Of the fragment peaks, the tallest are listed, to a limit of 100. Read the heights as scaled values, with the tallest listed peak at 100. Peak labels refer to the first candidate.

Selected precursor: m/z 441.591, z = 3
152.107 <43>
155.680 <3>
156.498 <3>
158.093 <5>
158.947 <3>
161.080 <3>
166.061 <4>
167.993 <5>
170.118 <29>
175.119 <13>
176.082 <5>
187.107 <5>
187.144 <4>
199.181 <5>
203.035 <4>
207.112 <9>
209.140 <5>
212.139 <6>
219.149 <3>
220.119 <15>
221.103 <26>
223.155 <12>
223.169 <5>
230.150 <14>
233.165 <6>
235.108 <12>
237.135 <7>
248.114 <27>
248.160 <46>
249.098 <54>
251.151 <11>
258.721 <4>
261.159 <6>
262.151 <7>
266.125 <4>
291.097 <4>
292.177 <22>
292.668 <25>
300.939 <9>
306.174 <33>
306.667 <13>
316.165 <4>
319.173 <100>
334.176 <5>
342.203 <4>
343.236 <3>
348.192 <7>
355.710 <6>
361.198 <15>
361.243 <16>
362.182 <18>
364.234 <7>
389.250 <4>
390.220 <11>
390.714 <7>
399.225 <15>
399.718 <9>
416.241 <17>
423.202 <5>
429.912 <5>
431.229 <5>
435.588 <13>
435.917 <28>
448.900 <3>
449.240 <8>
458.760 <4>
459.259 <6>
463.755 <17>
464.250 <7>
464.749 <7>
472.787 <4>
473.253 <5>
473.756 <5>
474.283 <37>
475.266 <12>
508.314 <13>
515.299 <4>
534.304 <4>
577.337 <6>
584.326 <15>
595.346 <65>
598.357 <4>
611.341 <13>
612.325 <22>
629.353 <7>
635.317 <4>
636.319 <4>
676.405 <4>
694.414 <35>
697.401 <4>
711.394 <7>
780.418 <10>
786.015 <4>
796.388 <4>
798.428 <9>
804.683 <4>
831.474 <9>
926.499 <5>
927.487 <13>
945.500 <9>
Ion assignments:
  187.107 int. VS
  207.112 int. SF-CO
  209.140 int. HV-CO
  223.155 int. HI-CO
  230.150 y2-H2O
  233.165 int. FL-CO
  235.108 int. SF
  237.135 int. HV
  248.114 b2-H2O
  248.160 y2
  249.098 b2-NH3
  251.151 int. HI
  261.159 int. FL
  266.125 b2
  306.174 b5-H2O²⁺
  306.667 b5-NH3²⁺
  316.165 int. VSF-H2O
  334.176 int. VSF
  343.236 y3-H2O
  348.192 int. SFL
  355.710 b6-H2O²⁺
  361.198 b3-H2O
  361.243 y3
  362.182 b3-NH3
  364.234 int. HIL
  399.225 b7-H2O²⁺
  399.718 b7-NH3²⁺
  416.241 y7²⁺
  435.588 precursor-H2O³⁺
  435.917 precursor-NH3³⁺
  449.240 int. SFLT
  472.787 y8²⁺
  473.253 b8-NH3²⁺
  473.756 b8-NH3²⁺ 13C
  474.283 b4-H2O
  475.266 b4-NH3
  508.314 y4
  577.337 y5-H2O
  595.346 y5
  611.341 b5-H2O
  612.325 b5-NH3
  629.353 b5
  676.405 y6-H2O
  694.414 y6
  711.394 b6-NH3
  798.428 b7-NH3
  831.474 y7
  945.500 b8-NH3
Likeliest peptide: QHILHVSFLTK - firm, 99%
Modifications: none
Formula: C62H99N17O15
Calculated monoisotopic mass: 1321.7507 Da
Share of listed intensity explained: 57%
Measured neutral mass: 1321.751 Da

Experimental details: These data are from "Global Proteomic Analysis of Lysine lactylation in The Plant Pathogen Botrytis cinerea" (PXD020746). The sample: organism: Botrytis cinerea; strain: B05.10; material: mycelium; genotype: wild type; medium: YEPD; extract: anti-lactyllysine enriched tryptic peptides. The digesting enzyme was trypsin. Which instrument and fragmentation? Q Exactive HF and HCD.